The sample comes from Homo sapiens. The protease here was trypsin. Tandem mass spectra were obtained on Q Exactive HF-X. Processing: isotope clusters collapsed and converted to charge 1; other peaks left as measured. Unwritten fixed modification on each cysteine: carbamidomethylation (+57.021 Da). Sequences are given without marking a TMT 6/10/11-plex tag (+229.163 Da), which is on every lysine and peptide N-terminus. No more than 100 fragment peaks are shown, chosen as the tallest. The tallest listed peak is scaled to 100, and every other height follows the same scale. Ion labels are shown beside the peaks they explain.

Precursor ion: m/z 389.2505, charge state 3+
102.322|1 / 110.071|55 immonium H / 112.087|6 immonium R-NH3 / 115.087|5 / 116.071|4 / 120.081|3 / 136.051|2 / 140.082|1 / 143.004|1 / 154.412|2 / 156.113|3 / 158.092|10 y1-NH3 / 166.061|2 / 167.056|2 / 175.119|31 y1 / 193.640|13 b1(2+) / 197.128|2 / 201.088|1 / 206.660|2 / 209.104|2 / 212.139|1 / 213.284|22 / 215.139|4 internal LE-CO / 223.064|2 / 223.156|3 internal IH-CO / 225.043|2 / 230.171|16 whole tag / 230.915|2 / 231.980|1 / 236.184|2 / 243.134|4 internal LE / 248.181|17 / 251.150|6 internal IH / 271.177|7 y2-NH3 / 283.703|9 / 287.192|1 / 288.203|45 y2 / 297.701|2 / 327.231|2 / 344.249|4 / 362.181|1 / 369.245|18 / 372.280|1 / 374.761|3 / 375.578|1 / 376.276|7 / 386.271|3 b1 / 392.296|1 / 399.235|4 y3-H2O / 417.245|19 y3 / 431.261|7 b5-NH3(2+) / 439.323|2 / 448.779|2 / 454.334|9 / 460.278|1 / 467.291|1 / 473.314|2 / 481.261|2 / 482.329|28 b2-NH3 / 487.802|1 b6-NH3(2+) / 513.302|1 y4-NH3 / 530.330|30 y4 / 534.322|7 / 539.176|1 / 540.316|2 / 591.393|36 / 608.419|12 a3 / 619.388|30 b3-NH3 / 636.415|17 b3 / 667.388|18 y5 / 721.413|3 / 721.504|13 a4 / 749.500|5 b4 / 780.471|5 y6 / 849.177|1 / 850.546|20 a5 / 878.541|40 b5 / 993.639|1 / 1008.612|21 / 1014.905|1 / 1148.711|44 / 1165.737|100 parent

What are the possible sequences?
  RIHLELR | 99%

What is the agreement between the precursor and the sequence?
m/z calculated: 389.2504. Resulting error: +0.2 ppm.

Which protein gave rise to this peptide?
Acidic leucine-rich nuclear phosphoprotein 32 family member A (ANP32A, P39687), residues 6 to 12 (shared; other genes: 1).

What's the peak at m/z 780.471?
It is y6 at m/z 780.471: the last 6 residues (IHLELR), charge 1+.